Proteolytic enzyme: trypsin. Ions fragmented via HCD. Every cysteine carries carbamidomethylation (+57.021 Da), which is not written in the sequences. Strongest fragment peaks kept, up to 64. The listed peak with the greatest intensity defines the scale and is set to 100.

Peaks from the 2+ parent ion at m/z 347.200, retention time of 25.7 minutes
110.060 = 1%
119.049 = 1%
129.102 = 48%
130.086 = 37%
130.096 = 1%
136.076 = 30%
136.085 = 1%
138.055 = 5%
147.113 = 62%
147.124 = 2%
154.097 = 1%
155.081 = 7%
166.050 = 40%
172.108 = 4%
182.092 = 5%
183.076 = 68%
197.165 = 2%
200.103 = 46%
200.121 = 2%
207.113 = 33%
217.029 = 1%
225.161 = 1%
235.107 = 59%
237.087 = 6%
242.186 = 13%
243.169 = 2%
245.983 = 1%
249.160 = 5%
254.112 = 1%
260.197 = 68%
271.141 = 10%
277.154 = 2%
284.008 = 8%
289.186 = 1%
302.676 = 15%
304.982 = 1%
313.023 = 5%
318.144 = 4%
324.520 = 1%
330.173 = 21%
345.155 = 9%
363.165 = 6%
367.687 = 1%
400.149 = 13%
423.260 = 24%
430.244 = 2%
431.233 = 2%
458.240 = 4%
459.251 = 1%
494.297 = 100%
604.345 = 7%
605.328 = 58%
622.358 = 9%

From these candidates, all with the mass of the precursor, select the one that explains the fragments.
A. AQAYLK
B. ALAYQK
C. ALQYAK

Answer: A (AQAYLK).

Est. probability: 0.99
Explained peaks: 129.102 is y1-H2O; 130.086 is y1-NH3; 136.076 is imm(Y); 147.113 is y1; 172.108 is a2; 182.092 is b2-H2O; 183.076 is b2-NH3; 200.103 is b2; 207.113 is AY-CO internal; 235.107 is AY internal; 242.186 is y2-H2O; 243.169 is y2-NH3; 249.160 is YL-CO internal; 254.112 is b3-NH3; 260.197 is y2; 271.141 is b3; 277.154 is YL internal; 363.165 is QAY internal; 423.260 is y3; 494.297 is y4; 605.328 is y5-NH3; 622.358 is y5